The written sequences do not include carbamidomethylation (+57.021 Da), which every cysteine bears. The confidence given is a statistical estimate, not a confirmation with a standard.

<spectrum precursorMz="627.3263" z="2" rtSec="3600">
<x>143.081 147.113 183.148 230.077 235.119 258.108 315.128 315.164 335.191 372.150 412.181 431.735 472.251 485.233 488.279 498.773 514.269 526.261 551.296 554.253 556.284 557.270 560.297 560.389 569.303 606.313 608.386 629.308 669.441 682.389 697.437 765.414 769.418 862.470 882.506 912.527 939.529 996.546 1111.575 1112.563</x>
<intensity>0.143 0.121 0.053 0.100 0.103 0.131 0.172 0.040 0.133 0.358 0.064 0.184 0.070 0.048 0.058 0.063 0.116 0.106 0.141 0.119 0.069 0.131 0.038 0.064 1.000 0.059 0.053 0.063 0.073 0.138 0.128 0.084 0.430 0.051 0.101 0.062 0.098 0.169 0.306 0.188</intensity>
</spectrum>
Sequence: (+43.01)-VDGGLSIPHSTK
Match confidence: 0.99
Runners-up: -
Theoretical neutral mass: 1252.6412 Da
Error: -2.5 ppm
Bonds covered: 10 of 11
From protein: Large ribosomal subunit protein uL18 (RPL5, P46777)
Organism: Homo sapiens
Measured neutral mass: 1252.638 Da
Fragment ions: y5 569.30, y7 769.42, b4 372.15, y11 1111.58, b3 315.13, y10 996.55, b1 143.08, y5-H2O 551.30, y6 682.39, y3 335.19, b2 258.11, y1 147.11, b6-H2O 554.25, int. PH 235.12, y8 882.51, int. DGG 230.08, y9 939.53, y4 472.25, y11++ 556.28, y10++ 498.77, b5 485.23, int. GGLS 315.16

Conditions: The sample was taken from Homo sapiens. The spectra were recorded with HCD fragmentation.